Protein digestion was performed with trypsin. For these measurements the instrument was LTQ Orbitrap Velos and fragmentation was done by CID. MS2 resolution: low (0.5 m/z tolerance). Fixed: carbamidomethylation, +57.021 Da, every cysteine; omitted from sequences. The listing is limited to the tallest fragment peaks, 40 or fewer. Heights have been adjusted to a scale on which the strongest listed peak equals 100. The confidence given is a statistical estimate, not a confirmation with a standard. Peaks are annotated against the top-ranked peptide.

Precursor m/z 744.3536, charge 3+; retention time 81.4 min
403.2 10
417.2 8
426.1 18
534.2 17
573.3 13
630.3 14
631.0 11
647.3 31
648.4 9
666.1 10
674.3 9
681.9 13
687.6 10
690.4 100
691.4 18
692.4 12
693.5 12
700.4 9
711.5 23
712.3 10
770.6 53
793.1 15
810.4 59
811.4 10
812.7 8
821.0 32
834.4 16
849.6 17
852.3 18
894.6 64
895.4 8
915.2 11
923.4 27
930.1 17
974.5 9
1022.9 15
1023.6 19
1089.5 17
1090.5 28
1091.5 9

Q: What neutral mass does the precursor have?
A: M = (m/z − 1.00728) × 3 = 2230.039 Da.

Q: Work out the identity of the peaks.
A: {"y(4)": 403.2, "y(5) +M": 534.2, "y(6) +I": 647.3, "y(7) +Y": 810.4, "y(8) +L": 923.4, "y(13)^2": 690.4, "y(14)^2 +C": 770.6, "y(15)^2 +T": 821.0, "y(16)^2 +F": 894.6, "y(17)^2 +A": 930.1, "y(19)^2 +DA": 1022.9, "b(8)": 852.3, "b(14)^2": 711.5, "b(15)^2 +Y": 793.1, "b(16)^2 +I": 849.6, "b(17)^2 +M": 915.2, "y(6)-17": 630.3, "b(7)-18": 674.3, "b(8)-18": 834.4, "y(6) iso1": 648.4, "y(7) iso1": 811.4}

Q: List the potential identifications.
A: SVDAAFTCPGSSQLYIMAGQK
Probability correct: 0.99
Alternative assignments: none

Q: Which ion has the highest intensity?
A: The signal at m/z 690.4 corresponds to y(13)^2, namely the last 13 residues (PGSSQLYIMAGQK), charge 2+.

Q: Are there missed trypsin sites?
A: None.

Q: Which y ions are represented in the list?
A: y4, y5, y6, y7, y8, y13, y14, y15, y16, y17 and y19.

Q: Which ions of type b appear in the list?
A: b8, b14, b15, b16 and b17.